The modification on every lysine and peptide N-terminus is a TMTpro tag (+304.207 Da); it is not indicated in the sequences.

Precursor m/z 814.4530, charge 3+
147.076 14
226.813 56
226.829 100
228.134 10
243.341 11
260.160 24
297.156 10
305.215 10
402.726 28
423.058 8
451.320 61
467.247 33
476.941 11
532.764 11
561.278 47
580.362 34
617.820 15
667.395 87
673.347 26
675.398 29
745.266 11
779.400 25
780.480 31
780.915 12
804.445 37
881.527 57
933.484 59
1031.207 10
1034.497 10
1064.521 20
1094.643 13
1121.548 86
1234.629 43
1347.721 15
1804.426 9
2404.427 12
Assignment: EQLEEMGLINVTLSEK (0.99)
Mods: only the fixed ones | Formula: C94[13C]14H183N21[15N]4O35S | Calculated monoisotopic mass: 2440.3380 Da | Share of listed intensity explained: 55% | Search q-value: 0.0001
Annotated peaks:
* 667.40 = y3
* 1121.55 = b7
* 451.32 = y1
* 933.48 = b5
* 881.53 = y5
* 1234.63 = b8
* 804.45 = b4
* 580.36 = y2
* 780.48 = y4
* 675.40 = b3
* 1064.52 = b6
* 1347.72 = b9
* 1094.64 = y7
* 305.22 = cleaved tag
* 228.13 = IN internal

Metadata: Digestion protease: trypsin. The instrument was Orbitrap Fusion Lumos.